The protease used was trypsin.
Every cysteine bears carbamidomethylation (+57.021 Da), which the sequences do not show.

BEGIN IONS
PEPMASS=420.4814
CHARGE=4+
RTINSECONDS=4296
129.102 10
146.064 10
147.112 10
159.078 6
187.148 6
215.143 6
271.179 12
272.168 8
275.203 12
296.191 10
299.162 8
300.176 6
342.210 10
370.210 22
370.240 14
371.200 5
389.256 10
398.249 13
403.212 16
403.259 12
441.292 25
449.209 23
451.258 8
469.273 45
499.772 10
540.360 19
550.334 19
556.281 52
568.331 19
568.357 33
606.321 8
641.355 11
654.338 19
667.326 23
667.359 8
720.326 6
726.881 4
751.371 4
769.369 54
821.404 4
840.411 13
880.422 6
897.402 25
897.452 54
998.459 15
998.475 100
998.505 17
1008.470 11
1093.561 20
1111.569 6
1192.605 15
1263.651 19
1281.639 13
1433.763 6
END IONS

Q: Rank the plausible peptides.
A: VGAGLAVLTGADESYKK (0.99)

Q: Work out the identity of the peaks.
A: 147.11 [y1], 275.20 [y2], 654.34 [y5], 769.37 [y6], 840.41 [y7], 998.48 [y9], 1111.57 [y10], 556.28 [y10^2], 469.27 [b6], 751.37 [y6-18], 1093.56 [y10-18], 1192.61 [y11-18], 1263.65 [y12-18], 1433.76 [y14-18], 451.26 [b6-18], 550.33 [b7-18], 129.10 [a2]

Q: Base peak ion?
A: Identity of m/z 998.475: y9 - the last 9 residues (TGADESYKK), charge 1+.